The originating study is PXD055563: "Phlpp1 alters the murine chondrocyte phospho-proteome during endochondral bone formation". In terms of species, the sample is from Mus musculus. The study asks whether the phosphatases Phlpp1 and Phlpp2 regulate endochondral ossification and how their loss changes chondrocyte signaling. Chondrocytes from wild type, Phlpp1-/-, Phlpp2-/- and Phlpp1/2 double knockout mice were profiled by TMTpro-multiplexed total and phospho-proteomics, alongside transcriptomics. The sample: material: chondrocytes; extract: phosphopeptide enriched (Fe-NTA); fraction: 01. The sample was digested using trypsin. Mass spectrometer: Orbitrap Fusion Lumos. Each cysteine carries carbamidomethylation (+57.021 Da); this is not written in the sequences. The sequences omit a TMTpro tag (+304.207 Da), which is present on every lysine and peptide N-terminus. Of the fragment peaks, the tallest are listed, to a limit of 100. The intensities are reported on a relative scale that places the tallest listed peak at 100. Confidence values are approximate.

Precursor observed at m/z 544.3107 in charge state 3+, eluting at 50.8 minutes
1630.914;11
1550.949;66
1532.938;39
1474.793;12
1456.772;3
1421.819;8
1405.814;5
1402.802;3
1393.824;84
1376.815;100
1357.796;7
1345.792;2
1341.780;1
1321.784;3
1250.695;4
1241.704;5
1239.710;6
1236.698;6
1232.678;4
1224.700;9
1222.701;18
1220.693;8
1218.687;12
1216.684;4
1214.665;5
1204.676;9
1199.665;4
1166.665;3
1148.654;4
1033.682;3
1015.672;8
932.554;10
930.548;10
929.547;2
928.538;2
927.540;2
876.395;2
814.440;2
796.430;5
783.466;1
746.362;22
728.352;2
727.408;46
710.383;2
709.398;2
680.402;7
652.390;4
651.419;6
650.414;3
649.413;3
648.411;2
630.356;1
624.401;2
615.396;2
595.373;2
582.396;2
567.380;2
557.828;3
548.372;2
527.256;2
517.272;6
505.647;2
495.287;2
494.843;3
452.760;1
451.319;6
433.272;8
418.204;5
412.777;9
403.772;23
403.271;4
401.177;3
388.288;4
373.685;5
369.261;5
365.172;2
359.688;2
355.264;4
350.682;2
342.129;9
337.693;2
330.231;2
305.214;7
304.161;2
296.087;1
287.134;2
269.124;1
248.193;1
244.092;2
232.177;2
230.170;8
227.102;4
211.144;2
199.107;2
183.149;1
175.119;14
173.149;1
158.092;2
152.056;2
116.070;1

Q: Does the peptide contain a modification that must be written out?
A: Yes, it bears phosphorylation on S2.

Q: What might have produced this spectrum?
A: KS[Phospho]PIVNER
Chance of being right: 99%

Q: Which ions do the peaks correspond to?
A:
- y1-NH3, 158.092
- y1, 175.119
- y2-NH3, 287.134
- y2, 304.161
- tag ion, 305.214
- b1^2, 369.261
- y3-NH3, 401.177
- b2-H3PO4^2, 403.772
- y3, 418.204
- b2^2, 452.760
- y4, 517.272
- b4^2, 557.828
- b6-H3PO4^2, 615.396
- y5, 630.356
- y6-H2O, 709.398
- y6-NH3, 710.383
- y6, 727.408
- y7-H3PO4, 796.430
- y7-H2O, 876.395
- prec, 1630.914

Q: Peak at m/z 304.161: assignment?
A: The signal at m/z 304.161 corresponds to y2, namely the last 2 residues (ER), charge 1+.

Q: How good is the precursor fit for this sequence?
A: Using the theoretical m/z of 544.3106, one obtains an error of +0.1 ppm.

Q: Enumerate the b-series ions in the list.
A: b1, b2 and b4.